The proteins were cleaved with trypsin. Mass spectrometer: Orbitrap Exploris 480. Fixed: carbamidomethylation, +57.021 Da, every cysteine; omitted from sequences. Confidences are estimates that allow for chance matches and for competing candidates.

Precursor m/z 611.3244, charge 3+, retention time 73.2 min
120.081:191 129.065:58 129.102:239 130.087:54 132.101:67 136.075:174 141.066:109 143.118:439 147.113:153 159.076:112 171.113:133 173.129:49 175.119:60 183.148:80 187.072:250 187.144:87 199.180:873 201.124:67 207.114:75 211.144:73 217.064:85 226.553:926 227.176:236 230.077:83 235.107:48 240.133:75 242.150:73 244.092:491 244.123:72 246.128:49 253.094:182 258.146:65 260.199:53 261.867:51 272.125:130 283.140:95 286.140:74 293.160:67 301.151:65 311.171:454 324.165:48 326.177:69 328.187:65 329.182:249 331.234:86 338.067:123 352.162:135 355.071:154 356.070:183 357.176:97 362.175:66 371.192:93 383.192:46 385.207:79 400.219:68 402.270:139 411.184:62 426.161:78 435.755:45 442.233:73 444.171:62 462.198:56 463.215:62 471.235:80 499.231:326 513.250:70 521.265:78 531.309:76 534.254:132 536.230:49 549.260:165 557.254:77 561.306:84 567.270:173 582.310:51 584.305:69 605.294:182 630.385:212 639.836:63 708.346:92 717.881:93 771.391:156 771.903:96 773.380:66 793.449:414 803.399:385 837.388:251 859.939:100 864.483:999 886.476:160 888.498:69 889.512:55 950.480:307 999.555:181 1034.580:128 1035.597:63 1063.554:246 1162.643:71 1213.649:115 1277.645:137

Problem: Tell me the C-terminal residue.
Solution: Lysine [K].

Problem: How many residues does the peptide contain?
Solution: Residue count: 17.

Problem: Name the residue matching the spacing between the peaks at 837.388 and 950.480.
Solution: The match is leucine or isoleucine (L/I): gap 113.092, residue mass 113.084.

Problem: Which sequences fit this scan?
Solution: LLGDGVDVLLEM[Oxidation]SGNRK [99%]

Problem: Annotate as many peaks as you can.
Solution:
| m/z | ion |
|---|---|
| 129.102 | y1-H2O |
| 130.087 | y1-NH3 |
| 147.113 | y1 |
| 199.180 | a2 |
| 227.176 | b2 |
| 230.077 | internal GDG |
| 272.125 | internal DGV |
| 286.140 | internal LGD |
| 328.187 | internal DVL |
| 371.192 | internal GVDV |
| 561.306 | y5 |
| 708.346 | y6 |
| 803.399 | y15++ |
| 837.388 | y7 |
| 859.939 | y16++ |
| 864.483 | b9-H2O |
| 886.476 | y8-CH4SO |
| 950.480 | y8 |
| 999.555 | y9-CH4SO |
| 1063.554 | y9 |
| 1162.643 | y10 |
| 1213.649 | y11-CH4SO |
| 1277.645 | y11 |

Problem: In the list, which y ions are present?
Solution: y1, y5, y6, y7, y8, y9, y10, y11, y15 and y16.

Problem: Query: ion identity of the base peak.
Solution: It is b9-H2O at m/z 864.483: the first 9 residues (LLGDGVDVL), charge 1+ after loss of water.